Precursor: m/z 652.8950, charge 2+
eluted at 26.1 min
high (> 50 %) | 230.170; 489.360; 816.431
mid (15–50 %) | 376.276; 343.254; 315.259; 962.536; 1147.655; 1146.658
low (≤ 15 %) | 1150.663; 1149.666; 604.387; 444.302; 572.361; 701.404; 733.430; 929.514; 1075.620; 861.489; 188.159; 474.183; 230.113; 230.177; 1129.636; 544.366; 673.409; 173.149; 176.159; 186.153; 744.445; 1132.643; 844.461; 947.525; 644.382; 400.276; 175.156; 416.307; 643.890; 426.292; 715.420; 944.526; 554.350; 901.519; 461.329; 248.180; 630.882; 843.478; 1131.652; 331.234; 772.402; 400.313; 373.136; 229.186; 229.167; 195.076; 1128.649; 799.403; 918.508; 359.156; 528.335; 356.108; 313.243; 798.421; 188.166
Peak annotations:
376.276  y1
489.360  y2
604.387  y3
733.430  y4
861.489  y5
962.536  y6
343.254  b1
444.302  b2
572.361  b3
701.404  b4
816.431  b5
929.514  b6
715.420  y4-H2O
843.478  y5-H2O
844.461  y5-NH3
944.526  y6-H2O
426.292  b2-H2O
554.350  b3-H2O
798.421  b5-H2O
799.403  b5-NH3
315.259  a1
416.307  a2
544.366  a3
673.409  a4
901.519  a6
643.890  precursor-H2O^2
644.382  precursor-NH3^2
230.113  TQ internal
359.156  TQE internal
373.136  QED internal
474.183  TQED internal
230.170  tag ion
Call: [TMT6plex]-ITQEDIK[TMT6plex]
Reliability: 60%
Other possibilities: [TMT6plex]-LTQEDLK[TMT6plex] (40%)
I/L variants: identical fragment masses.
Observed mass: 1303.775 Da

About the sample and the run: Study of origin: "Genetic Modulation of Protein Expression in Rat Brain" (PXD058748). Taxonomy: Rattus norvegicus. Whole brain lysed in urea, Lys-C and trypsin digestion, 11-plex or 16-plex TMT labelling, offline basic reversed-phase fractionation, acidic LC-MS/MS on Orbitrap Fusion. The sample: material: whole brain. Enzyme: trypsin. The instrument was Orbitrap Fusion, and the fragmentation method was HCD.